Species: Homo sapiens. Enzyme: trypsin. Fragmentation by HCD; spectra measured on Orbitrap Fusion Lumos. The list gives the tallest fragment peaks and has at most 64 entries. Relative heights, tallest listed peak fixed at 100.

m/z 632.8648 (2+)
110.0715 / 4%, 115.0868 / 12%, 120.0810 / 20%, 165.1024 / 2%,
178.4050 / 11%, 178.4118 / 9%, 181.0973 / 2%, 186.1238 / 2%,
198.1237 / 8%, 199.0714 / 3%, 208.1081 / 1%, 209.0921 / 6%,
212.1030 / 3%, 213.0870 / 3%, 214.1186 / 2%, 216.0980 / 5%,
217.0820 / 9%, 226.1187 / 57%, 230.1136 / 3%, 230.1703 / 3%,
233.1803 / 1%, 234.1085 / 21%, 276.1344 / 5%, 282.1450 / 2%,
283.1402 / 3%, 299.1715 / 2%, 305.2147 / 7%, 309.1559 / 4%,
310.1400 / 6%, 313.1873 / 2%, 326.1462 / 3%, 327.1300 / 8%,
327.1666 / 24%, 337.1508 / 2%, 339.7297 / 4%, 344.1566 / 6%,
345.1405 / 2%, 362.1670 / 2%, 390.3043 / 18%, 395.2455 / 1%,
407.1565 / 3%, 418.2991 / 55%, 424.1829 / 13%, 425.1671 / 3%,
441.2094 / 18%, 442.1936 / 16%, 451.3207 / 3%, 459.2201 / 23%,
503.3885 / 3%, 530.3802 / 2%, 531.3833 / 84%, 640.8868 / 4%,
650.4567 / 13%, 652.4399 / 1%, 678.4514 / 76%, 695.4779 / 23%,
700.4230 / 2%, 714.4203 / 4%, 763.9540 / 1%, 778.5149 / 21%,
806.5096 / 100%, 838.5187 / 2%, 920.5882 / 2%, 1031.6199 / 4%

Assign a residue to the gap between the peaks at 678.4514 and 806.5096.
The match is glutamine (Q): gap 128.0582, residue mass 128.0586.

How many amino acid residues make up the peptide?
Number of residues: 8.

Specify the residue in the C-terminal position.
Asparagine, written N.

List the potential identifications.
(tmtpro)-ILFQPQTN - near certain, 99%

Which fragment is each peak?
120.0810 → Imm-F
198.1237 → internal-QP-CO
212.1030 → internal-QT-H2O
216.0980 → y2-H2O
217.0820 → y2-NH3
226.1187 → internal-QP
230.1136 → internal-QT
234.1085 → y2
276.1344 → internal-FQ
305.2147 → intact tag
309.1559 → internal-PQT-H2O
327.1666 → internal-PQT
344.1566 → y3-H2O
345.1405 → y3-NH3
362.1670 → y3
390.3043 → a1
418.2991 → b1
441.2094 → y4-H2O
442.1936 → y4-NH3
459.2201 → y4
503.3885 → a2
531.3833 → b2
650.4567 → a3
678.4514 → b3
778.5149 → a4
806.5096 → b4
1031.6199 → b6

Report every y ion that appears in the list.
y2, y3 and y4.

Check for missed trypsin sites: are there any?
Missed sites: 0.